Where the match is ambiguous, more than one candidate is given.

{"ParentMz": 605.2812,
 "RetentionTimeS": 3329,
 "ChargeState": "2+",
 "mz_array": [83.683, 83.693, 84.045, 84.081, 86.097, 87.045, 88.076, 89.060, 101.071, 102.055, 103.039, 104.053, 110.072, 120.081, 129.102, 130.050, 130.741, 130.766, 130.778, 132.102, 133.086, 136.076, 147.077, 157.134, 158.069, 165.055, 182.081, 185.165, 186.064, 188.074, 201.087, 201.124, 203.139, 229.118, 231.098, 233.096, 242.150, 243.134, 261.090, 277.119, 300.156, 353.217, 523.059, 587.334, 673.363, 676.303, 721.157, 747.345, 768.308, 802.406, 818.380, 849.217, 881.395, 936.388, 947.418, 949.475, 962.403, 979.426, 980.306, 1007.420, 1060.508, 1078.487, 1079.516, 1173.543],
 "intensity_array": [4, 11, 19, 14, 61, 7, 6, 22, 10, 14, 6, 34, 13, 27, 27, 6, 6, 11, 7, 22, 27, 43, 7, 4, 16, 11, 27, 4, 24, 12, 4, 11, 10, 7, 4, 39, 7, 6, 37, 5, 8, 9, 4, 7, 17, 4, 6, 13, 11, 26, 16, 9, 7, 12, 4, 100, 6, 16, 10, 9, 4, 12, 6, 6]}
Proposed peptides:
  MEFEERNAAL (99%)
Chemical formula: C51H80N14O18S; Theoretical neutral mass: 1208.5496 Da; Matched intensity: 47%; Cleavages seen: 6 of 9; Measured neutral mass: 1208.548 Da
Fragment annotation: 949.475: y8, 86.097: imm(L/I), 233.096: a2, 261.090: b2, 104.053: imm(M), 120.081: imm(F), 802.406: y7, 132.102: y1, 84.045: imm(E-H2O), 673.363: y6, 979.426: a8, 102.055: imm(E), 936.388: b7, 203.139: y2, 1007.420: b8, 277.119: int(EF), 1060.508: y9-H2O

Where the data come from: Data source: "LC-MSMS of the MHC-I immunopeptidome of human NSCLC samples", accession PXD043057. The sample was prepared from Homo sapiens. Sample details: material: lung tumor tissue; clinical group: non-small cell lung carcinoma; extract: MHC class I immunoprecipitation (W6/32), eluted peptides. The peptides went into the measurement without being digested by a protease. Instrument = orbitrap.